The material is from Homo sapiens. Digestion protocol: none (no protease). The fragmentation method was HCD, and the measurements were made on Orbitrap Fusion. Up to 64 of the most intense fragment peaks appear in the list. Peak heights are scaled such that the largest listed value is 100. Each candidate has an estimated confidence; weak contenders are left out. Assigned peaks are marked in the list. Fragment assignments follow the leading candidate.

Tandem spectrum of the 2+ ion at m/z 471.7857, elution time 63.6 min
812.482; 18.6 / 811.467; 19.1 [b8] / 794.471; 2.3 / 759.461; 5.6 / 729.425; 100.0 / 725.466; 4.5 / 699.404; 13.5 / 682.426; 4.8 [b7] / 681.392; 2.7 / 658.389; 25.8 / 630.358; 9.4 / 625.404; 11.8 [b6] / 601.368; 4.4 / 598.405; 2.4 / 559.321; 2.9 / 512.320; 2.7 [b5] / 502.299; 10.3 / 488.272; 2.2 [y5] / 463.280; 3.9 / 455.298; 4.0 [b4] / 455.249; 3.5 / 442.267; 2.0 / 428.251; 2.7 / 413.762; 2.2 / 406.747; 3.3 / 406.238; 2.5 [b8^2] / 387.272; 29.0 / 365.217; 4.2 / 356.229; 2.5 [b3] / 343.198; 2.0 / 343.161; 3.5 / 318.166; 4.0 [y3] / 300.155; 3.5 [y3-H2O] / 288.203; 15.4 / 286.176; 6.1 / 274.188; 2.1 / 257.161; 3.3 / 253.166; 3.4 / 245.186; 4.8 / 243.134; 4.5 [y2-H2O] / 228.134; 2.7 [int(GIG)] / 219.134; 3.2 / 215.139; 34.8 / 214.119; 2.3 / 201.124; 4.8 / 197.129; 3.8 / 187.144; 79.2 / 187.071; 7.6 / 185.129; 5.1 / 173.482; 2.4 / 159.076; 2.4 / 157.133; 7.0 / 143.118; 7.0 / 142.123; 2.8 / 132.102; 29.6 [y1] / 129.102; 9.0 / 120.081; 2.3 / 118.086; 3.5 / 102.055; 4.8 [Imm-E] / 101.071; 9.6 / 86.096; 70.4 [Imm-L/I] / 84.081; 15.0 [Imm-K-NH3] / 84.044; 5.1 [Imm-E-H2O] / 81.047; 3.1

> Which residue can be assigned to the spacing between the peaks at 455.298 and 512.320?
Gap: 57.022 | Match: glycine (G) | Residue mass: 57.021

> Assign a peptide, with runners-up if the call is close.
KINVGIGEI [very strong, 99%]

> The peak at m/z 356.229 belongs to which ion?
m/z 356.229 is b3: the first 3 residues (KIN), charge 1+.

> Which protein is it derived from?
Protein wntless homolog (WLS, Q5T9L3), residues 208 to 216.

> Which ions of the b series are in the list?
b3, b4, b5, b6, b7 and b8.